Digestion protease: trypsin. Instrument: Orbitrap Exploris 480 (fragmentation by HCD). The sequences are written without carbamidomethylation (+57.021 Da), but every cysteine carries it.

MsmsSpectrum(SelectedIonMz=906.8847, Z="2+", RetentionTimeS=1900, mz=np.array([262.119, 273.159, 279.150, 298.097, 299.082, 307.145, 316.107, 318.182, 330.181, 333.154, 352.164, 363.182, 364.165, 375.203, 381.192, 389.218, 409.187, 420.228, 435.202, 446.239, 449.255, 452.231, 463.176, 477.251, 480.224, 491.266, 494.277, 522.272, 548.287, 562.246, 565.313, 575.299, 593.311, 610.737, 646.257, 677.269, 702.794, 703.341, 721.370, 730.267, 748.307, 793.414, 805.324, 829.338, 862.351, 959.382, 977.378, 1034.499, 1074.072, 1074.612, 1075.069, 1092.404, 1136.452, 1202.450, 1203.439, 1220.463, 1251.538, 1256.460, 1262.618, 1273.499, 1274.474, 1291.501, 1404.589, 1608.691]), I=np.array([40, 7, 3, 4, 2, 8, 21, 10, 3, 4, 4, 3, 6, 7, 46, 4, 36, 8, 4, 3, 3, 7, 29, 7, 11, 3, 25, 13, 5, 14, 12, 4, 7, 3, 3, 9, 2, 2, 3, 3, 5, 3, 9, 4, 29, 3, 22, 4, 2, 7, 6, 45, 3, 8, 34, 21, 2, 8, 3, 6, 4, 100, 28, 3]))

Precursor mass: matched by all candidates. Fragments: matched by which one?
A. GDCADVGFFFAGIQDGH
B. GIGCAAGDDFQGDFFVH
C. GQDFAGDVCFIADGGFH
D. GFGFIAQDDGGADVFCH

D, that is, GFGFIAQDDGGADVFCH.

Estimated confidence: secure
Assigned peaks: b3 = 262.12, y2-H2O = 298.10, y2 = 316.11, GFI internal = 318.18, FGF internal = 352.16, a4 = 381.19, GFIA internal = 389.22, b4 = 409.19, y3 = 463.18, a5 = 494.28, b5 = 522.27, y4 = 562.25, a6 = 565.31, b6-H2O = 575.30, b6 = 593.31, y11²⁺ = 610.74, y12²⁺ = 646.26, y5 = 677.27, y13²⁺ = 702.79, b7 = 721.37, y6 = 748.31, y7 = 805.32, y8 = 862.35, y9 = 977.38, y10 = 1092.40, y11-H2O = 1202.45, y11-NH3 = 1203.44, y11 = 1220.46, b13 = 1251.54, y12-H2O = 1273.50, y12-NH3 = 1274.47, y12 = 1291.50, y13 = 1404.59, y15 = 1608.69